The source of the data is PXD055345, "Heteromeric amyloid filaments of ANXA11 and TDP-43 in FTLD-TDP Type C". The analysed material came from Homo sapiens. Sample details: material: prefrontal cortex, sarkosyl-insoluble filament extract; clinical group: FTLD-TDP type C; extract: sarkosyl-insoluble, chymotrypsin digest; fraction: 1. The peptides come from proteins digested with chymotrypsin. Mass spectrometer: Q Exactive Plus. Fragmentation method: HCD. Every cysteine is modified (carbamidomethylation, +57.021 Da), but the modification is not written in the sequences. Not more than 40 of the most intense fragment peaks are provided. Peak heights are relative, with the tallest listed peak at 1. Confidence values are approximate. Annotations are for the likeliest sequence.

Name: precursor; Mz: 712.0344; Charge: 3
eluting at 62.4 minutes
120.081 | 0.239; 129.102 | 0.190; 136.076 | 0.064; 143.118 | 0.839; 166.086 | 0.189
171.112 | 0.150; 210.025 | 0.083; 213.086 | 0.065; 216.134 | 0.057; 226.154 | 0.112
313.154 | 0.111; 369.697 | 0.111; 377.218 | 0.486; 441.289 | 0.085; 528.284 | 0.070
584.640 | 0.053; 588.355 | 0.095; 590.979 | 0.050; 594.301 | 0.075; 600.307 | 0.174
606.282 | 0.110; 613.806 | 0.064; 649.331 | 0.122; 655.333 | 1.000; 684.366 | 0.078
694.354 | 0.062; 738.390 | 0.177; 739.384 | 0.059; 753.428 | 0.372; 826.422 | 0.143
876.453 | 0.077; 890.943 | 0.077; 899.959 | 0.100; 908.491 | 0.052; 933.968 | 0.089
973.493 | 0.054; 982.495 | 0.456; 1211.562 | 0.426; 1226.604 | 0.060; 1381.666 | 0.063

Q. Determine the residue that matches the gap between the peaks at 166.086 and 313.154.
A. A difference of 147.068 is observed; it matches phenylalanine (F), residue mass 147.068.

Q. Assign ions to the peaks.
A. [(120.08, "imm. F"), (143.12, "a2"), (166.09, "y1"), (171.11, "b2"), (213.09, "PD internal"), (216.13, "KS internal"), (226.15, "PK internal"), (313.15, "y2"), (369.70, "b7++"), (377.22, "y6++"), (528.28, "y4"), (613.81, "y11++"), (649.33, "y12++"), (655.33, "y18+++"), (738.39, "b7"), (753.43, "y6"), (876.45, "y16++"), (908.49, "b9"), (933.97, "y17++"), (973.49, "y18-H2O++"), (982.50, "y18++"), (1226.60, "y11"), (1381.67, "b14")]

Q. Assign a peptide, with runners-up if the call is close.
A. GIPDQARVAPSSSDPKSKFF (prob. 99%)